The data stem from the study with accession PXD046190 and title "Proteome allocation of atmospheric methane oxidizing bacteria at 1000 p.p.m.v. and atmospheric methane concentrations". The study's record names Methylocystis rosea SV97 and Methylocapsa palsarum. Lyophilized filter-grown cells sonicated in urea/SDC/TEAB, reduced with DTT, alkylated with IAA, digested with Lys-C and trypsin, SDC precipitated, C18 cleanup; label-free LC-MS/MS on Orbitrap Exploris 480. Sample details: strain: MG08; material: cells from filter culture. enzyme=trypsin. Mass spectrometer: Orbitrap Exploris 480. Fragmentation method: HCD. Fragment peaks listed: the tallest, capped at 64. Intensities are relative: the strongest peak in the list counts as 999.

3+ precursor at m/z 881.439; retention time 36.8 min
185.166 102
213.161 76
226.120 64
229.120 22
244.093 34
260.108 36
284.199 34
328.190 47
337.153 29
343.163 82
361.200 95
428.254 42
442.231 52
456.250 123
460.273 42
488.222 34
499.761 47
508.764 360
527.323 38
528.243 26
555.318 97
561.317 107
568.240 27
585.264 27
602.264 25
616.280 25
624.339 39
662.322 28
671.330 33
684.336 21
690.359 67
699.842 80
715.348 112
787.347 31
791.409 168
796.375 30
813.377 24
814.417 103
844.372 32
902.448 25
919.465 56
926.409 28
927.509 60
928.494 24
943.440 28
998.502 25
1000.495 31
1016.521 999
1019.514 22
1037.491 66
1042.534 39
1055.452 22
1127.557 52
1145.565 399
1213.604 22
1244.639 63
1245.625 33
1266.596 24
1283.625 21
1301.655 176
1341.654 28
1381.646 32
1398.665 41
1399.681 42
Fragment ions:
y_2 361.20
y_3 460.27
y_4 561.32
y_5 690.36
y_6 791.41
y_7 919.47
y_8 1016.52
y_8^2 508.76
y_9 1145.57
y_10 1244.64
y_11 1301.66
b_2 213.16
b_3 328.19
b_5 456.25
b_6 555.32
b_7 715.35
b_8 814.42
b_9 927.51
b_10 1042.53
b_12 1213.60
b_13 1341.65
b_14 1398.67
y_7-NH3 902.45
y_8-H2O 998.50
y_8-H2O^2 499.76
y_9-H2O 1127.56
b_14-NH3 1381.65
a_2 185.17
a_5 428.25
a_6 527.32
int. PQ 226.12
int. LD 229.12
int. DGA 244.09
int. VC(+57.02) 260.11
int. DGAV 343.16
int. C(+57.02)VLD 488.22
Matches:
1. VLDGAVC(+57.02)VLDGNQGVEPQTETVWR 99%
Calculated monoisotopic mass: 2641.2806 Da | Bonds covered: 19 of 23 | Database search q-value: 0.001 | Stretches of unproven order: V1-L2, G4-A5, G11-N12, W23-R24